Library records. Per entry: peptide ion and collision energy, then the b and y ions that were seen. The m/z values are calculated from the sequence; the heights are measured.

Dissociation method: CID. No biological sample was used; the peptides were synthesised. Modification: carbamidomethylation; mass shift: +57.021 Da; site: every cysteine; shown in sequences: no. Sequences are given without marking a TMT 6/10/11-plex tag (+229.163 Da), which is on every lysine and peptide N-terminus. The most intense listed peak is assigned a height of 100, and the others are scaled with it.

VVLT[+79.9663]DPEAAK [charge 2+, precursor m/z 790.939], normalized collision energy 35
<pre>
329.239 <7> [b1]
376.276 <10> [y1]
428.307 <10> [b2]
430.240 <1> [y6²⁺]
447.313 <4> [y2]
518.350 <8> [y3]
541.391 <9> [b3]
626.823 <2> [y9²⁺]
647.393 <3> [y4]
722.405 <2> [b4]
744.445 <100> [y5]
837.432 <32> [b5]
859.472 <28> [y6]
1040.486 <2> [y7]
1063.527 <2> [b7]
1134.565 <1> [b8]
1153.570 <3> [y8]
1205.602 <4> [b9]
1252.639 <3> [y9]
</pre>

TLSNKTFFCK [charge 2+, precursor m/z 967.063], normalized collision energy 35
<pre>
331.218 <21> [b1]
376.276 <45> [y1]
444.302 <27> [b2]
501.821 <6> [b5²⁺]
531.334 <17> [b3]
536.306 <57> [y2]
552.345 <7> [b6²⁺]
625.879 <17> [b7²⁺]
644.878 <16> [y6²⁺]
645.377 <26> [b4]
683.375 <81> [y3]
699.413 <15> [b8²⁺]
701.899 <29> [y7²⁺]
745.416 <50> [y8²⁺]
779.429 <28> [b9²⁺]
801.958 <99> [y9²⁺]
830.443 <72> [y4]
931.491 <100> [y5]
1002.635 <53> [b5]
1103.682 <39> [b6]
1250.751 <45> [b7]
1288.749 <34> [y6]
1397.819 <47> [b8]
1402.792 <33> [y7]
1489.824 <61> [y8]
1557.850 <24> [b9]
1602.908 <29> [y9]
</pre>

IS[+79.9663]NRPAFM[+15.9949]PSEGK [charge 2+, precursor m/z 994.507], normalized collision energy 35
<pre>
343.254 <4> [b1]
376.276 <35> [y1]
433.297 <30> [y2]
474.747 <100> [b6²⁺]
510.253 <3> [b2]
556.286 <1> [y8²⁺]
562.340 <37> [y3]
621.799 <1> [b8²⁺]
624.296 <3> [b3]
649.372 <3> [y4]
682.863 <16> [y10²⁺]
713.841 <1> [b10²⁺]
739.885 <8> [y11²⁺]
746.425 <31> [y5]
778.362 <10> [b11²⁺]
780.397 <29> [b4]
806.873 <54> [b12²⁺]
823.384 <13> [y12²⁺]
877.449 <2> [b5]
893.460 <8> [y6]
948.487 <20> [b6]
1040.528 <3> [y7]
1095.555 <5> [b7]
1208.618 <36> [y9]
1242.590 <14> [b8]
1364.719 <5> [y10]
1478.762 <16> [y11]
1555.718 <10> [b11]
</pre>